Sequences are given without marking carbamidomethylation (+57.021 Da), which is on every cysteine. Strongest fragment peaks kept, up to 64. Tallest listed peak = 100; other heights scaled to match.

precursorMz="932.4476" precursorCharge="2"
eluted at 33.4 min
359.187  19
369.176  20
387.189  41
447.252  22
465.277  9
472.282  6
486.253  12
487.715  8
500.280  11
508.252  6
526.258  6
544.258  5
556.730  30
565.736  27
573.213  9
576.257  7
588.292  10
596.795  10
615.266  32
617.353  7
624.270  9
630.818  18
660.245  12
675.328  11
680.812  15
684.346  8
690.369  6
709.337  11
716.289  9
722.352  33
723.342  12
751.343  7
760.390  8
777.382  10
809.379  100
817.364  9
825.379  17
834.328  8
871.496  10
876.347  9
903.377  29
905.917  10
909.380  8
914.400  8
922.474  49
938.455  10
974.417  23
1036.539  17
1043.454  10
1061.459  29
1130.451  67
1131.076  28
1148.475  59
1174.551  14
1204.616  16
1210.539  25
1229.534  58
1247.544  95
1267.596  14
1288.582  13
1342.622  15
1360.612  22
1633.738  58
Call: DAEEQSKDASSVLGTDIV
Confidence: confident
Theoretical neutral mass: 1862.8745 Da; Error: +3.3 ppm; Intensity explained: 52%; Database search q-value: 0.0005; Specificity: one end was not made by the enzyme; Order not fixed by the main ion series: D1-Q5, K7-D8, T15-D16, I17-V18
Fragment matches:
internal LGTD 387.189
y4 447.252
y5-18 486.253
b9^2+ 487.715
b11-18^2+ 565.736
b5 573.213
b12-18^2+ 615.266
y6 617.353
b12^2+ 624.270
b6 660.245
b13^2+ 680.812
b14^2+ 709.337
b15-17^2+ 751.343
b16^2+ 817.364
b8 903.377
b9 974.417
b10 1061.459
b11-18 1130.451
b11 1148.475
b12-18 1229.534
b12 1247.544
b13-18 1342.622
b13 1360.612
b16 1633.738

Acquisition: The sample was obtained from Arabidopsis thaliana. Experimental condition: material: rosette leaf, StrepTactin affinity eluate. The protease used was trypsin. Instrument = Q Exactive.